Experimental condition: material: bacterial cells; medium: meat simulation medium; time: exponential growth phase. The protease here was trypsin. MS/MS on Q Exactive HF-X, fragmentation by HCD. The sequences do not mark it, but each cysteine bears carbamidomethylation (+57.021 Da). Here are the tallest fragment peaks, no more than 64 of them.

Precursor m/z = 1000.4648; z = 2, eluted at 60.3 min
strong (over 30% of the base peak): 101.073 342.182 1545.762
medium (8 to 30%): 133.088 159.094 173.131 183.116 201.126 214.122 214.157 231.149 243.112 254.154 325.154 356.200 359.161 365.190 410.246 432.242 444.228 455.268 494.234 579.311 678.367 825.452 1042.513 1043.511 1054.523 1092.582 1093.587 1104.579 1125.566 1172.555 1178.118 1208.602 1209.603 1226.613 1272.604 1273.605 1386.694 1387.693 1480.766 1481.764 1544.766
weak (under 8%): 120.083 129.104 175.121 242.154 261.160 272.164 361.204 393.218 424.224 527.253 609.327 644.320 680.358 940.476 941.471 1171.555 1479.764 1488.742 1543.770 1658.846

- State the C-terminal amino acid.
  R (arginine).

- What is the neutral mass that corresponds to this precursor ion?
  Computed: 1998.915 Da. Method: (m/z − 1.00728) × 2.

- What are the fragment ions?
  y_1 (175.121), y_2 (361.204), y_3 (432.242), y_4 (579.311), y_6 (825.452), y_7 (940.476), y_8 (1054.523), y_9 (1125.566), y_10 (1226.613), y_10-H2O (1208.602), F immonium (120.083), W immonium (159.094), y_7 isotope (941.471), y_10-H2O isotope (1209.603)

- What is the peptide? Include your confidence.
  WSNGDDVTANDFVFAWR
P(correct): 0.99
Could also be: none
Probable co-eluting peptide: VNQIGTLTETFDAIEM(+15.99)AK, charge 2, m/z 999.01; its peaks: b_2 (214.122), b_3 (342.182), y_3 (365.190), b_4 (455.268), y_4 (494.234)